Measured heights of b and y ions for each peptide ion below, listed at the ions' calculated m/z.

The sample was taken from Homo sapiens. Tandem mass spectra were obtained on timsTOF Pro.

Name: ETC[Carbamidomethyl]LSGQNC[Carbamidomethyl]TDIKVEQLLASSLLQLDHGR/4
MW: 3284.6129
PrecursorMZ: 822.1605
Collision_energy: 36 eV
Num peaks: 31
231.098 34 b2
369.199 20 y3
391.128 19 b3
419.730 45 y7^2
476.272 30 y8^2
484.226 100 y4
504.212 13 b4
563.304 23 y10^2
591.244 30 b5
597.310 20 y5
598.823 35 y11^2
648.266 17 b6
725.369 80 y6
775.936 23 y14^2
776.324 23 b7
803.864 39 b14^2
838.453 30 y7
840.457 19 y15^2
889.992 62 y16^2
932.414 25 b16^2
951.537 13 y8
954.039 34 y17^2
988.956 21 b17^2
1010.581 54 y18^2
1038.569 22 y9
1068.095 23 y19^2
1118.618 21 y20^2
1125.601 23 y10
1196.638 11 y11
1198.634 23 y21^2
1255.655 17 y22^2

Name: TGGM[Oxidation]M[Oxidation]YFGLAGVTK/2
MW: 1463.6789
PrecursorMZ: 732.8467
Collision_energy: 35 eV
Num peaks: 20
216.098 22 b3
248.160 23 y2
347.229 46 y3
363.133 39 b4
404.250 65 y4
475.287 100 y5
510.169 31 b5
588.372 21 y6
645.393 94 y7
673.232 29 b6
792.461 67 y8
820.300 8 b7
877.322 39 b8
955.525 32 y9
990.406 28 b9
1061.443 18 b10
1102.560 50 y10
1118.464 20 b11
1217.533 9 b12
1318.581 8 b13

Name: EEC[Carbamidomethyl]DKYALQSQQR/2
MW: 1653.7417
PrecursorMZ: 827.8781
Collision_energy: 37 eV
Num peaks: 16
303.178 48 y2
419.123 69 b3
431.236 43 y3
518.268 34 y4
534.150 38 b4
646.327 100 y5
662.245 18 b5
759.411 36 y6
825.308 30 b6
830.448 63 y7
896.345 8 b7
993.511 45 y8
1009.430 54 b8
1137.488 19 b9
1236.633 38 y10
1396.664 38 y11

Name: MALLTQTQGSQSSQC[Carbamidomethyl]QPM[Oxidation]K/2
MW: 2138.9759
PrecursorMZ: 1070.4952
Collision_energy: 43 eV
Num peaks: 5
391.201 74 y3
429.253 35 b4
530.301 100 b5
658.359 71 b6
1246.610 52 b12

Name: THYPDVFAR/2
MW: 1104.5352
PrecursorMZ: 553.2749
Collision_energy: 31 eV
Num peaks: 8
239.114 90 b2
246.156 28 y2
402.177 49 b3
492.293 52 y4
607.320 56 y5
704.373 100 y6
867.436 69 y7
931.431 40 b8

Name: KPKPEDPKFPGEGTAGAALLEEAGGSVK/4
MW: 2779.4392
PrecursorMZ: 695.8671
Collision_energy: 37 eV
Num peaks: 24
226.155 55 b2
354.250 40 b3
390.235 49 y4
445.235 82 y9^2
447.256 79 y5
518.293 79 y6
534.298 42 b9^2
647.336 76 y7
675.856 34 b12^2
687.367 61 y15^2
695.372 55 b6
704.367 80 b13^2
754.891 60 b14^2
776.378 100 y8
818.920 49 b16^2
854.439 76 b17^2
889.463 85 y9
889.957 73 b18^2
920.520 22 b8
946.499 56 b19^2
1002.547 52 y10
1003.041 61 b20^2
1067.588 35 b9
1073.584 10 y11

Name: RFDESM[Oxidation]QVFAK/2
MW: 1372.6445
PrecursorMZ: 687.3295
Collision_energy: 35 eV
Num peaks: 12
218.150 79 y2
304.177 24 b2
365.218 65 y3
419.204 91 b3
548.246 37 b4
635.278 47 b5
782.314 38 b6
826.413 45 y7
910.372 100 b7
1009.441 24 b8
1070.482 49 y9
1227.546 19 b10

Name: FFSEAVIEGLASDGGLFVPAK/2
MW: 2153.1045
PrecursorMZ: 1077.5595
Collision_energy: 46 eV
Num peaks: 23
295.144 17 b2
315.203 100 y3
382.176 70 b3
414.271 55 y4
511.219 21 b4
561.340 35 y5
582.256 55 b5
674.424 8 y6
681.324 45 b6
731.445 23 y7
788.466 9 y8
794.408 48 b7
903.493 38 y9
923.451 25 b8
980.472 33 b9
990.525 71 y10
1061.563 20 y11
1093.556 15 b10
1164.594 34 b11
1174.647 41 y12
1231.668 24 y13
1360.711 9 y14
1473.795 7 y15

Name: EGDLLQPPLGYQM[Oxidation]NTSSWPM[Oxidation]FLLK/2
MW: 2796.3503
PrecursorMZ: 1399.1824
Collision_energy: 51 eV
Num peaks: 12
373.281 41 y3
415.182 70 b4
528.266 32 b5
656.325 64 b6
667.385 21 y5
753.378 32 b7
764.438 100 y6
950.517 44 y7
963.515 23 b9
1020.536 21 b10
1124.581 42 y9
1311.658 9 b12

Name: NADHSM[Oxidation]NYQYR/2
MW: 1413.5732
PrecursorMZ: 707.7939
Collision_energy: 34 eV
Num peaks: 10
338.182 40 y2
438.173 84 b4
466.241 66 y3
525.205 76 b5
629.304 38 y4
743.347 100 y5
890.383 83 y6
949.347 38 b8
977.415 78 y7
1114.474 19 y8

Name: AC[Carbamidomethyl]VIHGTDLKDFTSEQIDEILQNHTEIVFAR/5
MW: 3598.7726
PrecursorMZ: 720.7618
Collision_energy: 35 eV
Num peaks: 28
331.143 63 b3
393.224 56 y3
444.228 46 b4
492.293 11 y4
543.788 77 y9^2
581.286 37 b5
605.377 24 y5
607.817 51 y10^2
638.308 50 b6
664.359 77 y11^2
679.332 24 b12^2
720.902 49 y12^2
734.420 9 y6
739.356 21 b7
773.372 32 b14^2
785.423 68 y13^2
835.467 42 y7
837.893 61 b15^2
842.936 100 y14^2
854.383 30 b8
899.478 23 y15^2
901.923 87 b16^2
967.467 50 b9
972.526 34 y8
1015.978 51 b18^2
1086.569 20 y9
1095.562 19 b10
1327.712 9 y11

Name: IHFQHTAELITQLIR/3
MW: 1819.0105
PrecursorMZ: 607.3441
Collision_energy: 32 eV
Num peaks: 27
251.150 44 b2
288.203 20 y2
332.172 49 b5^2
382.696 31 b6^2
398.219 27 b3
401.287 36 y3
418.214 27 b7^2
482.735 100 b8^2
526.277 10 b4
529.346 19 y4
539.277 20 b9^2
630.393 28 y5
647.878 36 y11^2
663.336 11 b5
743.477 41 y6
764.384 12 b6
785.441 19 y13^2
835.421 4 b7
853.970 20 y14^2
856.561 23 y7
964.464 53 b8
985.604 5 y8
1056.641 26 y9
1077.548 22 b9
1157.689 16 y10
1190.632 10 b10
1291.679 14 b11

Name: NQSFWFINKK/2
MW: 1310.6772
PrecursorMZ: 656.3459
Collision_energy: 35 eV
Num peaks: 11
243.109 100 b2
275.208 58 y2
330.141 65 b3
389.251 44 y3
502.335 82 y4
649.403 73 y5
663.289 69 b5
835.482 45 y6
923.441 48 b7
982.551 80 y7
1069.583 68 y8

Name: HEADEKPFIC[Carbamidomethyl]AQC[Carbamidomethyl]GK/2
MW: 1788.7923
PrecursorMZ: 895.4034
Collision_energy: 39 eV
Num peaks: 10
453.173 46 b4
563.261 100 y5
582.215 91 b5
710.310 54 b6
723.291 23 y6
836.375 85 y7
1067.516 37 b9
1080.496 32 y9
1208.591 40 y10
1298.583 24 b11